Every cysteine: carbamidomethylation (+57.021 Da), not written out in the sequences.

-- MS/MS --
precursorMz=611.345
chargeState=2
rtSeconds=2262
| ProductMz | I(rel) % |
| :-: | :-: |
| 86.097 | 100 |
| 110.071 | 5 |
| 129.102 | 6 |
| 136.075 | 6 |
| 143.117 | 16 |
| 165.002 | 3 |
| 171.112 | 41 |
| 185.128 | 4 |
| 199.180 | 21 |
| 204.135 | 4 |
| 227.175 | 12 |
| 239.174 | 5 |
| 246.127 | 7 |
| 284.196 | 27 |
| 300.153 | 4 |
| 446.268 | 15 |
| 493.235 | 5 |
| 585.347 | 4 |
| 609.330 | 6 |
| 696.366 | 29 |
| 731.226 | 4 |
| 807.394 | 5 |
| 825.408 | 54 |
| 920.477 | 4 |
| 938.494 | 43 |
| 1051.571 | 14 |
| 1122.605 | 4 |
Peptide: VAIIESYK[+114.0429]GK
Assignment confidence: 99%
Alternatives: nothing close
Mods: a diglycine remnant of ubiquitin on K8
Backbone bonds with an ion: 8 of 9
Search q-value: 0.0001
Protein match: Platelet glycoprotein 4 (Cd36, Q08857)
Residues: 224-233
Organism: Mus musculus
Measured neutral mass: 1220.675 Da
Residues whose order the peaks leave open: G9-K10
Peaks accounted for: 204.14 y2+, 446.27 y3+, 609.33 y4+, 696.37 y5+, 825.41 y6+, 938.49 y7+, 1051.57 y8+, 1122.61 y9+, 171.11 b2+, 284.20 b3+, 129.10 y1-H2O+, 807.39 y6-H2O+, 920.48 y7-H2O+, 143.12 a2+, 185.13 int. AI, 199.18 int. II-CO, 227.18 int. II, 493.24 int. SYK[+114.0429], 86.10 L/I immonium, 136.08 Y immonium

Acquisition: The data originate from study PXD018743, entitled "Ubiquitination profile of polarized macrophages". The analysed material came from Mus musculus. Conditions of this sample: material: macrophages; treatment: vehicle (PBS); extract: K-ε-GG ubiquitin remnant peptide enrichment. Proteins were subjected to digestion with trypsin. For these measurements the instrument was Q Exactive and fragmentation was done by HCD.